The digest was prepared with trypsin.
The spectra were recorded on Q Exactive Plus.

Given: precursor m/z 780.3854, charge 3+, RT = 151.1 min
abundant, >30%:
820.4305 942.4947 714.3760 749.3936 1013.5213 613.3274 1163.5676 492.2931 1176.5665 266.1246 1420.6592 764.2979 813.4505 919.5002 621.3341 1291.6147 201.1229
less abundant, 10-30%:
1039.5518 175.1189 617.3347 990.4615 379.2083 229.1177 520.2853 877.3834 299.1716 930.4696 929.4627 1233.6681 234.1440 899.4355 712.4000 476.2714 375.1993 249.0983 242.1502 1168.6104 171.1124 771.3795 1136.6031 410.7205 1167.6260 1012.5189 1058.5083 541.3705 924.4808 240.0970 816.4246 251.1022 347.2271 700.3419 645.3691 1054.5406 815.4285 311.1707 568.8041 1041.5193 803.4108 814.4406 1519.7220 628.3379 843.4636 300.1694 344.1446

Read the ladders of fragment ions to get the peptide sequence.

Precursor m/z = 780.3854, charge = 3+, neutral mass = 2338.134 Da.

y ladder, read from the C-terminal end, beginning with water plus a proton (19.018):
y2 234.1440: +215.1262 = a gap consistent with K + S
y3 347.2271: +113.0831 = L/I
y4 476.2714: +129.0443 = maybe E
y5 613.3274: +137.0560 = H
y6 712.4000: +99.0726 = V
y7 813.4505: +101.0505 = T
y8 942.4947: +129.0442 = E
y9 1013.5213: +71.0266 = A
y11 1291.6147: +278.0934 = a gap consistent with D + Y, or F + M, or M + M(+15.99)
y12 1420.6592: +129.0445 = E
y13 1519.7220: +99.0628 = V
Whole peptide (MH+) minus the last y ion: 819.42 = a gap of unknown composition

b series, N-terminal residue first, counted from a proton (1.007):
b2 266.1246: +265.1173 = a gap consistent with H + Q
b3 379.2083: +113.0837 = L/I
b4 492.2931: +113.0848 = L/I
b5 621.3341: +129.0410 = E
b6 749.3936: +128.0595 = Q
b7 820.4305: +71.0369 = A
b8 919.5002: +99.0697 = V
b10 1163.5676: +244.0674 = a gap consistent with D + E

From b 1163.5676, y 1291.6147 and the neutral mass: 115.03 = D
From b 1163.5676, y 1013.5213 and the neutral mass: 163.06 = Y

These steps get as far as {265.1173}LLEQAVEDYAETVH{129.0443}L{215.1262}, leaving the gaps open. Leu and Ile weigh the same, so both are written L.

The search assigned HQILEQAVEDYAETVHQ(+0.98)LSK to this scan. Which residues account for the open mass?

The gap of 265.1173 is HQ, calculated 265.117.
The gap of 129.0443 is Q(+0.98), calculated 129.043.
The gap of 215.1262 is SK, calculated 215.127.
The whole peptide comes to 2338.144 Da, against 2338.134 measured.

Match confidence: 99%
Peaks accounted for:
171.1124 → int AV
201.1229 → int TV
229.1177 → int VE
234.1440 → y2
242.1502 → int QI
249.0983 → b2-NH3
266.1246 → b2
299.1716 → int QAV
311.1707 → b5^2+
344.1446 → int VED
347.2271 → y3
375.1993 → b6^2+
379.2083 → b3
410.7205 → b7^2+
476.2714 → y4
492.2931 → b4
613.3274 → y5
621.3341 → b5
712.4000 → y6
749.3936 → b6
803.4108 → b7-NH3
813.4505 → y7
820.4305 → b7
919.5002 → b8
924.4808 → y8-H2O
942.4947 → y8
1013.5213 → y9
1163.5676 → b10
1291.6147 → y11
1420.6592 → y12
1519.7220 → y13